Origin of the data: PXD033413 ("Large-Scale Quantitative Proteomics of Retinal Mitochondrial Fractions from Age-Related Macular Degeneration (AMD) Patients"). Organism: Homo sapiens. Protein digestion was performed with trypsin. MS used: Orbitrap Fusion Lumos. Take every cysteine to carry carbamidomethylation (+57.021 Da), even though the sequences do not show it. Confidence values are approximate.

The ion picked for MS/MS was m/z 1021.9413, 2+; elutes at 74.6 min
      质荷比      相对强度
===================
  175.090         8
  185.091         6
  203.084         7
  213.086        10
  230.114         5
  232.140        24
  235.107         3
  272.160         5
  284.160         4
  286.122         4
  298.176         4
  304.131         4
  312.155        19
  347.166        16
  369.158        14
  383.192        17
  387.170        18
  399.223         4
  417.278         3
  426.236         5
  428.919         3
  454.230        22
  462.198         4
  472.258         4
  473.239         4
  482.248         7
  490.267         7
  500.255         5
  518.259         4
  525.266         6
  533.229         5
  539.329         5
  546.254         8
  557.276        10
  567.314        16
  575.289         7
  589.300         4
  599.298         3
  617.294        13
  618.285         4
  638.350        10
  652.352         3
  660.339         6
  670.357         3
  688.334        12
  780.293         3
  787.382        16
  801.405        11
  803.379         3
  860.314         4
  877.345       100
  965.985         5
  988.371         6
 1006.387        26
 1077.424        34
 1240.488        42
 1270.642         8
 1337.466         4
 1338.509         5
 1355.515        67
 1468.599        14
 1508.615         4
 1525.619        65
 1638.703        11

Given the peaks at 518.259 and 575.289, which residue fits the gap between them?
With a residue mass of 57.021, glycine (G) matches the gap of 57.030.

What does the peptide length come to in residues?
19 residues.

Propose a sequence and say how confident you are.
AMTTLGIDYAEPSCADDGR, 0.99

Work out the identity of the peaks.
* 175.09 = a2+
* 185.09 = int(PS)
* 203.08 = b2+
* 232.14 = y2+
* 235.11 = int(YA)
* 272.16 = int(TLG)
* 286.12 = b3-H2O+
* 304.13 = b3+
* 347.17 = y3+
* 387.17 = b4-H2O+
* 399.22 = int(LGID)
* 462.20 = y4+
* 490.27 = a5+
* 500.26 = b5-H2O+
* 518.26 = b5+
* 533.23 = y5+
* 557.28 = b6-H2O+
* 575.29 = b6+
* 670.36 = b7-H2O+
* 780.29 = y7+
* 860.31 = y8-NH3+
* 877.35 = y8+
* 988.37 = y9-H2O+
* 1006.39 = y9+
* 1077.42 = y10+
* 1240.49 = y11+
* 1355.52 = y12+
* 1468.60 = y13+
* 1525.62 = y14+
* 1638.70 = y15+

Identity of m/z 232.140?
The peak at m/z 232.140 comes from y2+, that is, the last 2 residues (GR), charge 1+.

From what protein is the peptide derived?
Guanine nucleotide-binding protein G(t) subunit alpha-2 (GNAT2, P19087), residues 87 to 105.